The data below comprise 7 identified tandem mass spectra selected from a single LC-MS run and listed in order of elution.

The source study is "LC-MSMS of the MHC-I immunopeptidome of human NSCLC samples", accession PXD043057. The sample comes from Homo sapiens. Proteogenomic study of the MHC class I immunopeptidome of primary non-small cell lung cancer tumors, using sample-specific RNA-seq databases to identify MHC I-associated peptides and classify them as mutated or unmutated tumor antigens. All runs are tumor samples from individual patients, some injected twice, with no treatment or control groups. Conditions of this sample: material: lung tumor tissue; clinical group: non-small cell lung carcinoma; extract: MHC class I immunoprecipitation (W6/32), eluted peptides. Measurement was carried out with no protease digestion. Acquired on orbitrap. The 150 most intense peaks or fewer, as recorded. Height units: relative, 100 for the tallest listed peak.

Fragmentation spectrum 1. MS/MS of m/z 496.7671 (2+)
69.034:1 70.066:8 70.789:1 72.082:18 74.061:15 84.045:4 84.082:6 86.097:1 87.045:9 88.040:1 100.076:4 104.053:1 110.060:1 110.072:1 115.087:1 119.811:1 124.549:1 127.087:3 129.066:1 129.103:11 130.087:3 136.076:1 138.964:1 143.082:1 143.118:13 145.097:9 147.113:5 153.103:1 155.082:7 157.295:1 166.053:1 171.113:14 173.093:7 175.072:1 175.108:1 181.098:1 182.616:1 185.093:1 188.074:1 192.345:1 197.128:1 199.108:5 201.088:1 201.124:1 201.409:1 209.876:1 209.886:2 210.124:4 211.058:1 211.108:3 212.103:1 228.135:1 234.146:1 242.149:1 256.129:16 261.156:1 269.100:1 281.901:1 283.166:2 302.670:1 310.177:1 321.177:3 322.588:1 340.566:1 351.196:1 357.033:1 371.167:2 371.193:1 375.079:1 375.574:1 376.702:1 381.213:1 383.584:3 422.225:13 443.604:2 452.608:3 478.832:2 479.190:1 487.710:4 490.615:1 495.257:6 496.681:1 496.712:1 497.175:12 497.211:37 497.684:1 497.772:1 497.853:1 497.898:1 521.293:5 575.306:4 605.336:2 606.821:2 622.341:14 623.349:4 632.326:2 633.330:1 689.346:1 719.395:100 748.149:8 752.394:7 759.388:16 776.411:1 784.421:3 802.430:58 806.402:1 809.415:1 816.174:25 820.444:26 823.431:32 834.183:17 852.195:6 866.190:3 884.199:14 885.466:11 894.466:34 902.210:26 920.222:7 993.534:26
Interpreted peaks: {"147.113": "y1", "234.146": "y2", "321.177": "y3", "422.225": "y4", "521.293": "y5", "622.341": "y6", "719.395": "y7", "820.444": "y8", "173.093": "b2", "371.193": "b4", "759.388": "b8", "129.103": "y1-H2O", "130.087": "y1-NH3", "302.670": "y6-H2O(2+)", "351.196": "y7-H2O(2+)", "802.430": "y8-H2O", "155.082": "b2-H2O", "256.129": "b3-H2O", "145.097": "a2", "175.072": "internal SS", "181.098": "internal TP-H2O", "199.108": "internal TP", "201.124": "internal TV", "70.066": "Imm-P", "72.082": "Imm-V", "74.061": "Imm-T", "84.082": "Imm-K-NH3"}
Best candidate: ATTPTVTSSK [confident]
Apparently also in the isolation window: VAAEKSFNK (2+, m/z 497.27): b2 171.113, b3 242.149, y2 261.156, y4 495.257, y5 623.349, y6 752.394, y7 823.431, y8 894.466

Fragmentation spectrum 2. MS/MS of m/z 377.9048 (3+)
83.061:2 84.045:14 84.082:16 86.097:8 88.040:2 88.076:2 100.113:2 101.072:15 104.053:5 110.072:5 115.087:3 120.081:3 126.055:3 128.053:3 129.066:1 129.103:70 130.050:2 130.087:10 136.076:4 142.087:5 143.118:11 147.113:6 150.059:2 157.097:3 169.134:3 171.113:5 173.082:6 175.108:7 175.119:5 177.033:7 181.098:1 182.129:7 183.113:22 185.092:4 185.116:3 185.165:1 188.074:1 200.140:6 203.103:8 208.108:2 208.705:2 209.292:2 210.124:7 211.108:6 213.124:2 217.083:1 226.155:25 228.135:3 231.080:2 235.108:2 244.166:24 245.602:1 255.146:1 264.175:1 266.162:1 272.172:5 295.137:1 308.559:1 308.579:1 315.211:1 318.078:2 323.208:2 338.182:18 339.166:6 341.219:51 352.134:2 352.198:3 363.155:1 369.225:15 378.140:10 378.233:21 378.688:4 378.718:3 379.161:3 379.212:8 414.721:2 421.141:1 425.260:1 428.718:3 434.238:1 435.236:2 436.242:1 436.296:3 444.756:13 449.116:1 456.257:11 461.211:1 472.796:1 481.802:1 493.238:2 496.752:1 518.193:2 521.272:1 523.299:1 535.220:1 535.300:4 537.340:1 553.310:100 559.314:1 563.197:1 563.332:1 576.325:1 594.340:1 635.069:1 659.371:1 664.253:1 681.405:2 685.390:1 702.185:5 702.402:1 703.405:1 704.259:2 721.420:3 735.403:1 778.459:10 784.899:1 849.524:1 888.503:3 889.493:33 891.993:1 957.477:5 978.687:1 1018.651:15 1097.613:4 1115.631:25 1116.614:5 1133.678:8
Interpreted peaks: {"338.182": "y2", "553.310": "y4", "681.405": "y5", "226.155": "b2", "323.208": "b3", "535.300": "y4-H2O", "84.082": "Imm-K-NH3", "136.076": "Imm-Y"}
Best candidate: KPPKKKSRY [confident]

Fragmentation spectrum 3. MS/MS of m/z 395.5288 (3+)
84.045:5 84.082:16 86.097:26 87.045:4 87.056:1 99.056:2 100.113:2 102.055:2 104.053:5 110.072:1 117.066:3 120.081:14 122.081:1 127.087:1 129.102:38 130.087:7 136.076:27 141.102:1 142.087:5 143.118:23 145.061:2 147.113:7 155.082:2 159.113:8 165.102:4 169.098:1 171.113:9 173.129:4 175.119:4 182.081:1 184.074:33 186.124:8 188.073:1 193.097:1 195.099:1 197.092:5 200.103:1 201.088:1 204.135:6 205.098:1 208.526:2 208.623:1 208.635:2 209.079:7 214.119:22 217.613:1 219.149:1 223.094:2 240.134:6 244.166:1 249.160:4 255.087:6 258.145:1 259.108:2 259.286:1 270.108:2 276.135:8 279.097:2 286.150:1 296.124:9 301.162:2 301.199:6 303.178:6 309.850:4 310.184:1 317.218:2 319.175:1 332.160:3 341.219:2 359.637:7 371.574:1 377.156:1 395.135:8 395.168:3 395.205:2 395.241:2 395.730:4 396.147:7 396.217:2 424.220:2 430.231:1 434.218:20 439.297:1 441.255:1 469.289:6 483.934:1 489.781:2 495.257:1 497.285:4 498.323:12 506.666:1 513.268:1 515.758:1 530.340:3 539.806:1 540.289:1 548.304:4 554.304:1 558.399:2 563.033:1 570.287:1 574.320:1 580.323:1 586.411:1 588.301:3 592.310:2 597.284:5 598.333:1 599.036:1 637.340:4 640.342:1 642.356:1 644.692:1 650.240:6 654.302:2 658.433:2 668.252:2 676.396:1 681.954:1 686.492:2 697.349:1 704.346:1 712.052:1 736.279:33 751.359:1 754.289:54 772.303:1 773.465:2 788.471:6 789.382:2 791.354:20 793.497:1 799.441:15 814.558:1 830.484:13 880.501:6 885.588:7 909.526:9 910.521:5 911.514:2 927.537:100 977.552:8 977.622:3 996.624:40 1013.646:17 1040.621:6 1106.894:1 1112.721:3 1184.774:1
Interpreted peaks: {"175.119": "y1", "303.178": "y2", "434.218": "y3", "217.613": "y3(2+)", "597.284": "y4", "654.302": "y5", "430.231": "b4", "588.301": "b6", "751.359": "b7", "286.150": "y2-NH3", "513.268": "b5-H2O", "570.287": "b6-H2O", "84.045": "Imm-E-H2O", "84.082": "Imm-K-NH3", "102.055": "Imm-E", "104.053": "Imm-M", "136.076": "Imm-Y"}
Best candidate: KTAETGYMQR [fairly confident]
Apparently also in the isolation window: AVQAQKKILGK (3+, m/z 395.26): y1 147.113, b2 171.113, y2 204.135, y3 317.218, y5 558.399, y6 686.492, y8 885.588, y9 1013.646, y10 1112.721

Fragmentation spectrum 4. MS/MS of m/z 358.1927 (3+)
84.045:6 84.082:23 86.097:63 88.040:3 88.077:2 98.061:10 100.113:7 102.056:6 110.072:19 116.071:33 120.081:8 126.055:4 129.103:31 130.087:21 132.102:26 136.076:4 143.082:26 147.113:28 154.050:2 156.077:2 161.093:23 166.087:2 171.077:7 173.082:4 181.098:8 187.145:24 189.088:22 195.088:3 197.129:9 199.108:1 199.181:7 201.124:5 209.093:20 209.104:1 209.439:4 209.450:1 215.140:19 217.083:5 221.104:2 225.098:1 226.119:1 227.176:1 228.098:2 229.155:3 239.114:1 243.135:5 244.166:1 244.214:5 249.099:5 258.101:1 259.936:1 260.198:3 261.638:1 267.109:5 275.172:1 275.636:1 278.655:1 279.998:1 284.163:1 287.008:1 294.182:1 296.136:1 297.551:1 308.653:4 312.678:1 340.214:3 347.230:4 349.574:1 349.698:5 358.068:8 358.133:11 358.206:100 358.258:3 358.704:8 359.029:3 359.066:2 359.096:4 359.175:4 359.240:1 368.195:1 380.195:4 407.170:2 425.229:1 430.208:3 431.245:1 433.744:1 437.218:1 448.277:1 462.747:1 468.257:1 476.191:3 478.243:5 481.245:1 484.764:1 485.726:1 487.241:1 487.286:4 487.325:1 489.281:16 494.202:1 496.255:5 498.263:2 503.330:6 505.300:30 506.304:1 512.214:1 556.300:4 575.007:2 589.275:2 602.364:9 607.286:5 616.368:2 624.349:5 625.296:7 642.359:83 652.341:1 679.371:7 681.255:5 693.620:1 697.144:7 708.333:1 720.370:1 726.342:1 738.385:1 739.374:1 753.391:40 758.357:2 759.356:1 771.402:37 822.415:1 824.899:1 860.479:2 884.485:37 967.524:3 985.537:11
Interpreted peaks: {"147.113": "y1", "260.198": "y2", "347.230": "y3", "448.277": "y4", "505.300": "y5", "642.359": "y6", "771.402": "y7", "884.485": "y8", "985.537": "y9", "189.088": "b2", "625.296": "b6", "726.342": "b7", "129.103": "y1-H2O", "130.087": "y1-NH3", "487.286": "y5-H2O", "624.349": "y6-H2O", "312.678": "y6-H2O(2+)", "753.391": "y7-H2O", "433.744": "y8-H2O(2+)", "967.524": "y9-H2O", "171.077": "b2-H2O", "284.163": "b3-H2O", "275.636": "b5-H2O(2+)", "607.286": "b6-H2O", "708.333": "b7-H2O", "161.093": "a2", "187.145": "internal TL-CO", "195.088": "internal HG", "197.129": "internal TL-H2O", "201.124": "internal SL", "215.140": "internal TL", "239.114": "internal EH-CO", "243.135": "internal LE", "249.099": "internal EH-H2O", "267.109": "internal EH", "296.136": "internal HGT", "380.195": "internal LEH", "437.218": "internal LEHG", "481.245": "internal TLEH", "84.045": "Imm-E-H2O", "84.082": "Imm-K-NH3", "86.097": "Imm-L/I", "102.056": "Imm-E", "110.072": "Imm-H", "506.304": "y5 M+1"}
Best candidate: STLEHGTSLK [confident]

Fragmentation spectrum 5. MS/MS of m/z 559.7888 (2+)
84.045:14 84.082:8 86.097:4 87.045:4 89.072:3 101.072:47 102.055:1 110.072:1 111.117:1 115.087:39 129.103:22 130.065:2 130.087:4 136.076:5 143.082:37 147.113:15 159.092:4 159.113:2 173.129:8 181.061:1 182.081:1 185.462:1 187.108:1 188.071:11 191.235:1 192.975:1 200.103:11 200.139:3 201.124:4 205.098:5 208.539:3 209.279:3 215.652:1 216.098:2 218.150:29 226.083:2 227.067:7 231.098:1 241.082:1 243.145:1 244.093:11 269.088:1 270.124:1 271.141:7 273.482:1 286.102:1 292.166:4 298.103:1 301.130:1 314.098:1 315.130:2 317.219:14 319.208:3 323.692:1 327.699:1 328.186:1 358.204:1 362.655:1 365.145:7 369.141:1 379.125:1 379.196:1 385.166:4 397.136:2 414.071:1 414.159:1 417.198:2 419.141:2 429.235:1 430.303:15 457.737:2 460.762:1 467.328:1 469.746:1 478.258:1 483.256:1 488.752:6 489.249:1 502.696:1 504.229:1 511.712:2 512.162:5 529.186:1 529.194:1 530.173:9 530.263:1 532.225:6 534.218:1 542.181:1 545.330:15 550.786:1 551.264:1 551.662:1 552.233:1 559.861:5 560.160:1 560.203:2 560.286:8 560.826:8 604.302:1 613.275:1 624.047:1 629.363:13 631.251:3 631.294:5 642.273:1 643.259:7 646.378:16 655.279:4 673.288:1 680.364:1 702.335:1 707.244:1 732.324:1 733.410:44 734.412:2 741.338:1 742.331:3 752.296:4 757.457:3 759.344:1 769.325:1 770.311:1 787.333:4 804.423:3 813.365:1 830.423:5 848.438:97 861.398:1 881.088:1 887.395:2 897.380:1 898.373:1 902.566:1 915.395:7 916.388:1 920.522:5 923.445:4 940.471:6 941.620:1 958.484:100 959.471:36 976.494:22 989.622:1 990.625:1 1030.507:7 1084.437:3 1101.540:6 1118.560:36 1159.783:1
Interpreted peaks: {"147.113": "y1", "218.150": "y2", "317.219": "y3", "430.303": "y4", "545.330": "y5", "646.378": "y6", "323.692": "y6(2+)", "733.410": "y7", "848.438": "y8", "976.494": "y9", "488.752": "y9(2+)", "143.082": "b2", "271.141": "b3", "129.103": "y1-H2O", "130.087": "y1-NH3", "200.139": "y2-H2O", "201.124": "y2-NH3", "358.204": "y7-H2O(2+)", "830.423": "y8-H2O", "958.484": "y9-H2O", "959.471": "y9-NH3", "1030.507": "y10-NH3", "369.141": "b4-NH3", "115.087": "a2", "243.145": "a3", "550.786": "p-H2O(2+)", "200.103": "internal AQ", "216.098": "internal QD-CO", "244.093": "internal QD", "315.130": "internal AQD", "328.186": "internal DLV", "417.198": "internal STDL", "419.141": "internal DSTD", "429.235": "internal TDLV", "84.045": "Imm-Q-NH3", "84.082": "Imm-K-NH3", "86.097": "Imm-L/I", "101.072": "Imm-Q", "489.249": "y9(2+) M+1", "734.412": "y7 M+1"}
Best candidate: AAQDSTDLVAK [confident]

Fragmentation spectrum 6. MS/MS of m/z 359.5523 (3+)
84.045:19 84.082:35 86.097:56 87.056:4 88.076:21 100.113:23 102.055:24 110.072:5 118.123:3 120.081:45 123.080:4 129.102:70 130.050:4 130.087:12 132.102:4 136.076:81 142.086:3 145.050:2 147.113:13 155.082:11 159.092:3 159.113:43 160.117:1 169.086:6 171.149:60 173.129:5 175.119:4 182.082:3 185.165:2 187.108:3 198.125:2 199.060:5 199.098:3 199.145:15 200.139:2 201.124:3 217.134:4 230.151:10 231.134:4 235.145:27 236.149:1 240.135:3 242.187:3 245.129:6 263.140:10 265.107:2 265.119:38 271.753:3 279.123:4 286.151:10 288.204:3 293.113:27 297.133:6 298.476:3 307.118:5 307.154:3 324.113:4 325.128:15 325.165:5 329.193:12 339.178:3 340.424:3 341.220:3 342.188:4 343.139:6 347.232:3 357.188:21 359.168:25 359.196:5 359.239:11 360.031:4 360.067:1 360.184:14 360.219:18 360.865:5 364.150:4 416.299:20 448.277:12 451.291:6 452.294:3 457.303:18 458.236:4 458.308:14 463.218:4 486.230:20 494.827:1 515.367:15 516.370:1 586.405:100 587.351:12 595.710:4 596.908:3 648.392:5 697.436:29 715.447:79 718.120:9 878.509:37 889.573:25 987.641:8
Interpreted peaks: {"147.113": "y1", "416.299": "y3", "515.367": "y4", "586.405": "y5", "715.447": "y6", "878.509": "y7", "199.145": "b2", "129.102": "y1-H2O", "130.087": "y1-NH3", "200.139": "y3-NH3(2+)", "697.436": "y6-H2O", "171.149": "a2", "235.145": "internal VY-CO", "263.140": "internal VY", "265.119": "internal YE-CO", "293.113": "internal YE", "364.150": "internal YEA", "463.218": "internal VYEA", "84.045": "Imm-E-H2O", "84.082": "Imm-K-NH3", "86.097": "Imm-L/I", "102.055": "Imm-E", "136.076": "Imm-Y", "236.149": "internal VY-CO M+1", "516.370": "y4 M+1"}
Best candidate: VVYEAVIRK [confident]

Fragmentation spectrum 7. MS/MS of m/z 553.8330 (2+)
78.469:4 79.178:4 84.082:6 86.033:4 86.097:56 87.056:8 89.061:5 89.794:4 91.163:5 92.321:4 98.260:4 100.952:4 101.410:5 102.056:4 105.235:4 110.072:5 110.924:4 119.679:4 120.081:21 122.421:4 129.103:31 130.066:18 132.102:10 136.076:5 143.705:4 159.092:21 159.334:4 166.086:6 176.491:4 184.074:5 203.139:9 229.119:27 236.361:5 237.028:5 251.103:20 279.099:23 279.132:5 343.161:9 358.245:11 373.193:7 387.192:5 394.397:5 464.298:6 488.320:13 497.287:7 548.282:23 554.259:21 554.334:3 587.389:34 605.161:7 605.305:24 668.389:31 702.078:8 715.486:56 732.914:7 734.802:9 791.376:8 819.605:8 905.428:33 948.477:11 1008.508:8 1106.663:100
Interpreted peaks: {"132.102": "y1", "488.320": "y4", "587.389": "y5", "715.486": "y6", "358.245": "y6(2+)", "279.099": "b2", "251.103": "a2", "1106.663": "p", "84.082": "Imm-K-NH3", "86.097": "Imm-L/I", "136.076": "Imm-Y"}
Best candidate: DYIKVSIRL [confident]